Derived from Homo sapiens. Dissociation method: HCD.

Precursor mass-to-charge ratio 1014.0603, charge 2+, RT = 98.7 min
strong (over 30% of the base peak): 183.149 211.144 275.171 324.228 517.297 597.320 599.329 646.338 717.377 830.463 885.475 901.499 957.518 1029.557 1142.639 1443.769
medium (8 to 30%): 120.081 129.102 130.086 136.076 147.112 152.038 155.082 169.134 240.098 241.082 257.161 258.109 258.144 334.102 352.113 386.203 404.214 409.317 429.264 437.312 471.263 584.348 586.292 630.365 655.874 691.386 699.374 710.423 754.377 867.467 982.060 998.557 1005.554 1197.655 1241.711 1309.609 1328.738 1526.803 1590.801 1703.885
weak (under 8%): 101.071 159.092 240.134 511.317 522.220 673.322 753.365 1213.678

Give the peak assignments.
y1 +K 147.112
y2 +Q 275.171
y3 +E 404.214
y4 +L 517.297
y5 +E 646.338
y6 +A 717.377
y7 +L 830.463
y8 +A 901.499
y9 +Q 1029.557
y10 +I 1142.639
y11 +V 1241.711
y12 +S 1328.738
y13 +D 1443.769
y14 +M[Oxidation] 1590.801
y15 +L 1703.885
y17++ +PL 957.518
b2 +LP 211.144
b3 +L 324.228
b4 +L 437.312
b5 +M[Oxidation] 584.348
b6 +D 699.374
b8 +SV 885.475
b9 +I 998.557
b11 +QA 1197.655
y1-H2O 129.102
y1-NH3 130.086
y2-H2O 257.161
y2-NH3 258.144
y3-H2O 386.203
y12-H2O++ 655.874
y14-CH4SO 1526.803
b8-H2O 867.467
a2 183.149
a4 409.317
p-CH4SO++ 982.060
p-NH3++ 1005.554
internal EQ-H2O 240.098
internal EQ 258.109
internal PLLM[Oxidation] 471.263
internal PLLM[Oxidation]D 586.292
internal PLLM[Oxidation]DS 673.322
imm(Q) 101.071

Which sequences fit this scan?
LPLLM[Oxidation]DSVIQALAELEQK, probability 99%